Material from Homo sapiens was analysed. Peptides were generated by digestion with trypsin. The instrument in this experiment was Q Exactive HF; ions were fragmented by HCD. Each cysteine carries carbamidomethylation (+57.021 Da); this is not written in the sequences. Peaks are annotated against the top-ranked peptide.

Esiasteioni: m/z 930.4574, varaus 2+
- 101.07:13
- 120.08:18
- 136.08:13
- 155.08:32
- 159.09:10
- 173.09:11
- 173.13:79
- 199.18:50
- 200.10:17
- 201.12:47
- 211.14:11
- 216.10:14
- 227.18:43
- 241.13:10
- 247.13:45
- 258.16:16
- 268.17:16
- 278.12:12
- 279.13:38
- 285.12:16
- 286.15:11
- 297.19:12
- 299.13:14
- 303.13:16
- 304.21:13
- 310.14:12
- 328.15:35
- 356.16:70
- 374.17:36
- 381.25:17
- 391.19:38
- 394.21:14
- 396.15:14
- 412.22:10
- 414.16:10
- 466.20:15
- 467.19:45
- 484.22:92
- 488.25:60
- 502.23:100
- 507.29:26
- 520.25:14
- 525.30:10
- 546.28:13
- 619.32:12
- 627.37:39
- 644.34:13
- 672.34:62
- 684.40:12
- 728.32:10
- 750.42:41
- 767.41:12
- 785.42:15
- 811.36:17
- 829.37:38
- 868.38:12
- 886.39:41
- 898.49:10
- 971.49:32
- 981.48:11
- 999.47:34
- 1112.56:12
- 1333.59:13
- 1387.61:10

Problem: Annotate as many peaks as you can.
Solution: 247.13 is y2 +ID | 627.37 is y6 | 684.40 is y7 +G | 216.10 is b3 +TGG | 303.13 is b4 +S | 374.17 is b5 +A | 502.23 is b6 +Q | 728.32 is b8 +PE | 829.37 is b9 +T | 1387.61 is b15 | 285.12 is b4-H2O | 356.16 is b5-H2O | 484.22 is b6-H2O | 811.36 is b9-H2O | 268.17 is internal-PGL | 299.13 is internal-SGPG | 310.14 is internal-PET-H2O | 328.15 is internal-PET | 381.25 is internal-PGLL | 101.07 is immonium Q | 136.08 is immonium Y

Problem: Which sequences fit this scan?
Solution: {"TGGSAQPETPYSGPGLLID": "confident"}

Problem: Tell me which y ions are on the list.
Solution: y2, y6 and y7.

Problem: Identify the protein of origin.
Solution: Laminin subunit beta-2 (LAMB2, P55268), residues 698 to 716.

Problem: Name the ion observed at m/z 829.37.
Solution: The ion at m/z 829.37 is b9, corresponding to the first 9 residues (TGGSAQPET), charge 1+.

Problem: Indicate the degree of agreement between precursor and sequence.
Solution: Computed m/z 930.4547, giving +2.9 ppm error.